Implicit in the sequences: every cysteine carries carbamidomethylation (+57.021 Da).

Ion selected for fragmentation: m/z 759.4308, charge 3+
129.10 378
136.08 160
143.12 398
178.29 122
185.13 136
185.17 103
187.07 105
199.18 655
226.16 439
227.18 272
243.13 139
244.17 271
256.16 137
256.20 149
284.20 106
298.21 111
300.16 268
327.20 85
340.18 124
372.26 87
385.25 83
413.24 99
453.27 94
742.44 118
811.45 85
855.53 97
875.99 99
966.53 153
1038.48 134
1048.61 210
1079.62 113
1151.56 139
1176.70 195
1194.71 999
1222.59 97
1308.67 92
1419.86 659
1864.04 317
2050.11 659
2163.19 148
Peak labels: 129.10: y1-H2O, 187.07: internal GE, 199.18: a2, 226.16: y2-H2O, 227.18: b2, 243.13: internal EL, 244.17: y2, 256.20: a3, 284.20: b3, 300.16: internal LGE, 340.18: internal PLE, 372.26: y3, 385.25: a4, 413.24: b4, 453.27: internal PLEI, 742.44: y6, 811.45: y14++, 855.53: y7, 875.99: y15++, 1176.70: y10-H2O, 1194.71: y10, 1419.86: y12, 1864.04: y16, 2050.11: y18, 2163.19: y19
Proposed peptides:
#1 LLGELESDPKPLEIIEQKPK (near certain)
Chemical formula: C103H174N24O33; Error: +1.3 ppm; Intensity explained: 75%; Protein's organism: Mus musculus; Neutral mass: 2275.271 Da; Residues the ladder does not order: S7-D8, P9-K10, P11-E13, I15-Q17, P19-K20

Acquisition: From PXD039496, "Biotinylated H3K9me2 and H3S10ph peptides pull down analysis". Sample origin: Mus musculus. Mouse spermatogonial stem cells were differentiated in vitro for 48 h by co-culture with testicular somatic cells, and lysates were used for pull-down with biotinylated histone H3 peptides. Unmodified H3, H3K9me2 and H3S10ph peptide baits (three replicates each) were compared to identify modification-specific binding proteins. Recorded for this sample: strain: EGFP-SSC cell line; material: spermatogonial stem cell lysate; time: 48 h differentiation co-culture; extract: biotin-streptavidin peptide pull-down, on-bead digest. Digested with trypsin. The mass spectrometer was Orbitrap Fusion Lumos. Fragment m/z values are singly charged equivalents where a charge could be assigned, and as recorded otherwise.